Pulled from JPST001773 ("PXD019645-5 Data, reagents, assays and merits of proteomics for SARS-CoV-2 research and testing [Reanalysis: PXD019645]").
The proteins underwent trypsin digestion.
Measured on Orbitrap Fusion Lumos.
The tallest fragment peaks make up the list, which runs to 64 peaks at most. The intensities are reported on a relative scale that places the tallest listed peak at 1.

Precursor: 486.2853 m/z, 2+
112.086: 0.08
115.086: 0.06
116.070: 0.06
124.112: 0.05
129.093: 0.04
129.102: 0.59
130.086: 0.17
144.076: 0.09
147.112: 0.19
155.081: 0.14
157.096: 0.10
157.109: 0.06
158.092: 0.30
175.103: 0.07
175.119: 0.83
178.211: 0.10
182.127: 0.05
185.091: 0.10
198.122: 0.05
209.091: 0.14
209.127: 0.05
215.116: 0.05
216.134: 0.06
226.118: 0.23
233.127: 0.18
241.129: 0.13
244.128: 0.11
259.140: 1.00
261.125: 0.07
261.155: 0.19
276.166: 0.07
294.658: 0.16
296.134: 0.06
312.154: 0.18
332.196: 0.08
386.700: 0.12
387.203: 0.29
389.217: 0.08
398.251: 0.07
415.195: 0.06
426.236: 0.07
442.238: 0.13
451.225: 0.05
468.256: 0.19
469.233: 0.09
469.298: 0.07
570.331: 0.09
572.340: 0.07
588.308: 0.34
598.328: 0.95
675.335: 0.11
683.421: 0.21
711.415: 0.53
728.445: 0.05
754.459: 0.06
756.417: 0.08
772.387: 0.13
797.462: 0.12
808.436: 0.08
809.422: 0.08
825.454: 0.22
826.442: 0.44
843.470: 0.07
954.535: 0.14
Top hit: KDTPLRNK
Conf.: moderate, 65%
Could also be: RQLAELNK (very weak, 10%)
Assignments (best match): 147.112 (y1), 261.155 (y2), 728.445 (y6), 843.470 (y7), 244.128 (b2), 442.238 (b4), 711.415 (b6), 825.454 (b7), 129.102 (y1-H2O), 130.086 (y1-NH3), 826.442 (y7-NH3), 226.118 (b2-H2O), 808.436 (b7-NH3), 216.134 (a2), 683.421 (a6), 797.462 (a7), 112.086 (immonium R-NH3)